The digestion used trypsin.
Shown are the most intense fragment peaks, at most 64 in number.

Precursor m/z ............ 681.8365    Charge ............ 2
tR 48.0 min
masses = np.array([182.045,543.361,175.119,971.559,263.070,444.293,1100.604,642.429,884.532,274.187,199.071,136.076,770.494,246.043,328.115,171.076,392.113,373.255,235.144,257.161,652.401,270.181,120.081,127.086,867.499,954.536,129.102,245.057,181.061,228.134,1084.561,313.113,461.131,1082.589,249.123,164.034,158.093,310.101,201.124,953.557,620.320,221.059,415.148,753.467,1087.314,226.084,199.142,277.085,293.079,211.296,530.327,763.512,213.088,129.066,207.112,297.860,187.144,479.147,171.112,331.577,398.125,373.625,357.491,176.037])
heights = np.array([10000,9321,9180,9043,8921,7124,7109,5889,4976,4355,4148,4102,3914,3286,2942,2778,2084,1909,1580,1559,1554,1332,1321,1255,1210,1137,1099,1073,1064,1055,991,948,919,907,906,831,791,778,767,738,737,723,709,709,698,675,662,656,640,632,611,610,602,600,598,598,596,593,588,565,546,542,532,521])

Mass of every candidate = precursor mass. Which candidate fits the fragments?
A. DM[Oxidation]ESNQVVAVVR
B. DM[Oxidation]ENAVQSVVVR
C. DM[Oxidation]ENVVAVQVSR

Selected: A, DM[Oxidation]ESNQVVAVVR. Matched b and y ions by option: 13 for A, 7 for B and 5 for C.

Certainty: 99%
Ion assignments: 543.361 y_5, 175.119 y_1, 971.559 y_9, 263.070 b_2, 444.293 y_4, 1100.604 y_10, 642.429 y_6, 884.532 y_8, 274.187 y_2, 199.071 b_2-CH4SO, 770.494 y_7, 328.115 b_3-CH4SO, 392.113 b_3, 373.255 y_3, 257.161 y_2-NH3, 270.181 internal-VVA, 867.499 y_8-NH3, 954.536 y_9-NH3, 245.057 b_2-H2O, 228.134 internal-QV, 461.131 b_4-H2O, 1082.589 y_10-H2O, 158.093 y_1-NH3, 953.557 y_9-H2O, 415.148 b_4-CH4SO, 753.467 y_7-NH3, 199.142 internal-VV, 277.085 internal-M[Oxidation]E, 479.147 b_4, 171.112 internal-VA